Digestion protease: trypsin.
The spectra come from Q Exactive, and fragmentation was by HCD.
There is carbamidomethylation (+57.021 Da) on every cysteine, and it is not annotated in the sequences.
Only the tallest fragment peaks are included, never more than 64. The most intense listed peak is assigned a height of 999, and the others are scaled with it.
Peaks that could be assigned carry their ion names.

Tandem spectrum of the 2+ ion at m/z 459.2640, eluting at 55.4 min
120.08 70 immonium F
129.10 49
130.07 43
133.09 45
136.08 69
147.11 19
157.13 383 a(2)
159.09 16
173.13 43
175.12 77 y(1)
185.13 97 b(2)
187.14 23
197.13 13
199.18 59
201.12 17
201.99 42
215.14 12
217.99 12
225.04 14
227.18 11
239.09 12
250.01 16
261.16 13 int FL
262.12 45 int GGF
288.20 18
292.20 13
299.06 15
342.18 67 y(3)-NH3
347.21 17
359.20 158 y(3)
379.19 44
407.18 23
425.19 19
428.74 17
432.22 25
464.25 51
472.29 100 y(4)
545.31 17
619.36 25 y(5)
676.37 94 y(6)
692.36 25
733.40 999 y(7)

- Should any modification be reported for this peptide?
  No.

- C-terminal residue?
  The residue is arginine (R).

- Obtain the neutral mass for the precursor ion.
  916.513 Da, where the mass equals 2 times (m/z − 1.00728).

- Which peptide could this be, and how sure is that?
  ALGGFLPSR (confidence 99%)

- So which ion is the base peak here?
  Ion y(7) is the peak at m/z 733.40: the last 7 residues (GGFLPSR), charge 1+.

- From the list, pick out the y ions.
  y1, y3, y4, y5, y6 and y7.